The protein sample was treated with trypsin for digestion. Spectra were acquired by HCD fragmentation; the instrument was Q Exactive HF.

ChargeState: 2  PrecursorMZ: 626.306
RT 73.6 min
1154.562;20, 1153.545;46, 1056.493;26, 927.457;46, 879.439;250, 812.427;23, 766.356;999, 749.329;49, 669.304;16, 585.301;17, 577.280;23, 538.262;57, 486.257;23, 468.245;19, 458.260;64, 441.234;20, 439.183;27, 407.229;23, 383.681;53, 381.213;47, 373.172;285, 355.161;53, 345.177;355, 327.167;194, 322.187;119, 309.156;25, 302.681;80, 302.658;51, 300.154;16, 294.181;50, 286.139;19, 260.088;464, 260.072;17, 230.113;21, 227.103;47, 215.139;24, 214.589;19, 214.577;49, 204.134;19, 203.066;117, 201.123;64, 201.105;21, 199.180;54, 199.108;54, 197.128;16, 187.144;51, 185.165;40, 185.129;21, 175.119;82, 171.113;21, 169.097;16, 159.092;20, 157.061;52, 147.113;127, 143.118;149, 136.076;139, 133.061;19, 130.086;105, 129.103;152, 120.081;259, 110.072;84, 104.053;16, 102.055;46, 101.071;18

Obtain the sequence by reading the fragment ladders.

Neutral mass 1250.597 Da (precursor m/z 626.306, 2+).

From a start of water plus a proton (19.018), the y ions read from the C-terminal end:
y1 175.119: +156.101 = R
y2 322.187: +147.068 = F
y4 538.262: +216.075 = a gap that fits C + L/I, or D + T, or E + S (order open)
y5 669.304: +131.042 = M
y6 766.356: +97.052 = P
y7 879.439: +113.083 = L/I
Interval from the last y ion to the full peptide (MH+): 372.17 = maybe W + W

Here is the b series, read from the N-terminus and starting from a proton (1.007):
b2 203.066: +202.059 = a gap that fits A + M, or C + V, or D + S (order open)
b3 260.088: +57.022 = G
b4 373.172: +113.084 = L/I
b5 486.257: +113.085 = L/I

What the steps support is [202.059 Da]GLLPM[216.075 Da]FR; they leave the rest open. Any L could be I.

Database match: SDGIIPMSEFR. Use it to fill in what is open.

SD weighs 202.059, for the gap of 202.059.
SE weighs 216.075, for the gap of 216.075.
The whole peptide comes to 1250.597 Da, against 1250.597 measured.

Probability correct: 99%
Assignments: immonium E at 102.055; immonium M at 104.053; immonium F at 120.081; internal GI-CO at 143.118; internal GI at 171.113; y1 at 175.119; b2 at 203.066; b3 at 260.088; internal DGI at 286.139; y2 at 322.187; a4 at 345.177; b4-H2O at 355.161; b4 at 373.172; y6²⁺ at 383.681; a5 at 458.260; b5-H2O at 468.245; b5 at 486.257; y4 at 538.262; y5 at 669.304; y6-NH3 at 749.329; y6 at 766.356; y7 at 879.439